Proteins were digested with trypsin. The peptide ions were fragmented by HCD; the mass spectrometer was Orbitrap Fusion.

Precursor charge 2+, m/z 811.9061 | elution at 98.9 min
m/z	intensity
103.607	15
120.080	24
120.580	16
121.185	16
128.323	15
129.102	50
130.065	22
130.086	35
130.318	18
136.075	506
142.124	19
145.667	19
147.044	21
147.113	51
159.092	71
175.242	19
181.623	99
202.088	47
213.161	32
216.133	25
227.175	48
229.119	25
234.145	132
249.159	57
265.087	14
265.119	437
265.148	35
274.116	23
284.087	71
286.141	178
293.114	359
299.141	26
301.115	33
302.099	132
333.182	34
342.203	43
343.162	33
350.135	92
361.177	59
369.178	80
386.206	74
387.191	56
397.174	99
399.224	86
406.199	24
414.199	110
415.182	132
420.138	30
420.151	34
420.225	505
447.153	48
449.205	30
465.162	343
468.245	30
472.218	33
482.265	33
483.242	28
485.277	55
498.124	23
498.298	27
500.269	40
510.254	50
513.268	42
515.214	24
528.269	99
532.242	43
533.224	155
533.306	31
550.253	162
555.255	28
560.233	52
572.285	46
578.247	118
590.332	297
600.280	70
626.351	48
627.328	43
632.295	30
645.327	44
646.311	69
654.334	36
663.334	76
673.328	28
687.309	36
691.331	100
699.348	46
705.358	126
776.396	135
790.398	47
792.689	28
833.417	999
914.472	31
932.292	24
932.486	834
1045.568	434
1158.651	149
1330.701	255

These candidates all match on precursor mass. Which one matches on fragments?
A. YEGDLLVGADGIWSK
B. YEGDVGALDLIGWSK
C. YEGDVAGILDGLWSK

A fits best.

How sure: 0.99
Labelled peaks: y1 = 147.113, y2 = 234.145, y3 = 420.225, y4 = 533.306, y5 = 590.332, y6 = 705.358, y7 = 776.396, y8 = 833.417, y9 = 932.486, y10 = 1045.568, y11 = 1158.651, y13 = 1330.701, b2 = 293.114, b3 = 350.135, b4 = 465.162, b5 = 578.247, b6 = 691.331, b7 = 790.398, y1-H2O = 129.102, y1-NH3 = 130.086, y2-H2O = 216.133, y9-H2O = 914.472, b4-H2O = 447.153, b5-H2O = 560.233, a2 = 265.119, a5 = 550.253, a6 = 663.334, internal LV = 213.161, internal LL = 227.175, internal DL = 229.119, internal EGD-H2O = 284.087, internal GDL = 286.141, internal GADG = 301.115, internal EGD = 302.099, internal DLL = 342.203, internal VGAD = 343.162, internal GDLL = 399.224, internal EGDL = 415.182, internal DGIW = 472.218, imm Y = 136.075, imm W = 159.092